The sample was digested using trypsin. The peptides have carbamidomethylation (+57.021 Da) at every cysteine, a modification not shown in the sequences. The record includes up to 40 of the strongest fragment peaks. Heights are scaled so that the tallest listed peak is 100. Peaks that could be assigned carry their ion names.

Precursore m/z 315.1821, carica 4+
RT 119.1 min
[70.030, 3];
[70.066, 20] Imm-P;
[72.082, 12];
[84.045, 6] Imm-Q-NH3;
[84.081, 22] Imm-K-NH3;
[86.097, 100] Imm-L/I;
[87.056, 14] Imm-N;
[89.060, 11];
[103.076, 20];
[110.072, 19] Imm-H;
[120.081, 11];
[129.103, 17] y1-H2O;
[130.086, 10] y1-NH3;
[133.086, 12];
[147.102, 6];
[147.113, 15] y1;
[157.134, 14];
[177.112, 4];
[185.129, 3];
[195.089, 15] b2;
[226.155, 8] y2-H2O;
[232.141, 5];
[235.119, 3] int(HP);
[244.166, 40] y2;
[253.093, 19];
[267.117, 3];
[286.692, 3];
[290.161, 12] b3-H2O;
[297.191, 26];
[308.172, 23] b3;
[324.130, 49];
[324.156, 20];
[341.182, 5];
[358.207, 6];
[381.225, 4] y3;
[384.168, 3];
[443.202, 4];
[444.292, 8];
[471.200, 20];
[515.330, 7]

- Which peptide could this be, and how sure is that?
  HGILNQTLHPK - 99%

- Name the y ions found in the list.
  y1, y2 and y3.

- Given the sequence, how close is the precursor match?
  Calculation gives m/z 315.1820, hence an error of +0.3 ppm.

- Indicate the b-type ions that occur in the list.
  b2 and b3.